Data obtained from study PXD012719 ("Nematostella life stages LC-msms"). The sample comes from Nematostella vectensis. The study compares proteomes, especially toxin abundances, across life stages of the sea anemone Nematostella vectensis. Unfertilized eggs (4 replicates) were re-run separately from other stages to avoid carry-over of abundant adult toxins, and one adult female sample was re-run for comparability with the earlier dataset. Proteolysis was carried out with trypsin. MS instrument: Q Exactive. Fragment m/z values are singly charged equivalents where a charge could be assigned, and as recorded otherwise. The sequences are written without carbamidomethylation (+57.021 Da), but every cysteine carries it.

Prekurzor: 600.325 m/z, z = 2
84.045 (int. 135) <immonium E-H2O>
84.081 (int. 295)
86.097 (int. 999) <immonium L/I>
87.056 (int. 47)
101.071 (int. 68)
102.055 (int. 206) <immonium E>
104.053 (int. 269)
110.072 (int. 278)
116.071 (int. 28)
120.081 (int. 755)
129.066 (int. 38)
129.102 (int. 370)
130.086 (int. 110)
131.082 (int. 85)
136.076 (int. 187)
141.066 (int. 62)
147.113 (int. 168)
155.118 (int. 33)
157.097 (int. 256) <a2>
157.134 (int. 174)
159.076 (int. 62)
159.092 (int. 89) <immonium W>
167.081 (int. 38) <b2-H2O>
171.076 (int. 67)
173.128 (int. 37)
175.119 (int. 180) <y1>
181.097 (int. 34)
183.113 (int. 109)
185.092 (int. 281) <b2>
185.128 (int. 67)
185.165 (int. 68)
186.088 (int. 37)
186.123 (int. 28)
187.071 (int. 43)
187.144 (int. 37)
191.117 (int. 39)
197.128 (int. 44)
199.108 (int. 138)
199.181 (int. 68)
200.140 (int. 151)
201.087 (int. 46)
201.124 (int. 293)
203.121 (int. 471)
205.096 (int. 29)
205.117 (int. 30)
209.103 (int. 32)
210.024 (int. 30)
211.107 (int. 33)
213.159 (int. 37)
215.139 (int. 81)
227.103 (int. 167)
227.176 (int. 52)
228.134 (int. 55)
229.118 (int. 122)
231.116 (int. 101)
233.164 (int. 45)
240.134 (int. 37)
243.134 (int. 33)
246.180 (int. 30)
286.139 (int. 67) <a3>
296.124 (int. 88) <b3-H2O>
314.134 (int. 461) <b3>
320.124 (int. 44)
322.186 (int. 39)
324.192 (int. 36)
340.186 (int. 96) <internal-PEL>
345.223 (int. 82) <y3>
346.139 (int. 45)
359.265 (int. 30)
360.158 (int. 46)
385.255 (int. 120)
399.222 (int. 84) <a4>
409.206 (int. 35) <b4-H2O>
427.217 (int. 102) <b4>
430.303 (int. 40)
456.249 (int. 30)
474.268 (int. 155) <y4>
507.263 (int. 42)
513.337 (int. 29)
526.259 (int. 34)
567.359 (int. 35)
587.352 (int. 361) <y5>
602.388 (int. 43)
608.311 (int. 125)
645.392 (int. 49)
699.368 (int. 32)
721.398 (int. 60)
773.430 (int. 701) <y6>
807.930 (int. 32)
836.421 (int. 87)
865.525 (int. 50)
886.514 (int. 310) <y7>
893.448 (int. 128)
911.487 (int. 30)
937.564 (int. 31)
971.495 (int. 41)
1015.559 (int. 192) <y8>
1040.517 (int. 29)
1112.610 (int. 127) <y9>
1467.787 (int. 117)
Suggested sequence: SPELWLEAVR (prob. 0.99)
Mods: none
Intensity explained: 41%
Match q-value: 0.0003
Organism: Nematostella vectensis
Residues the ladder does not order: A8-V9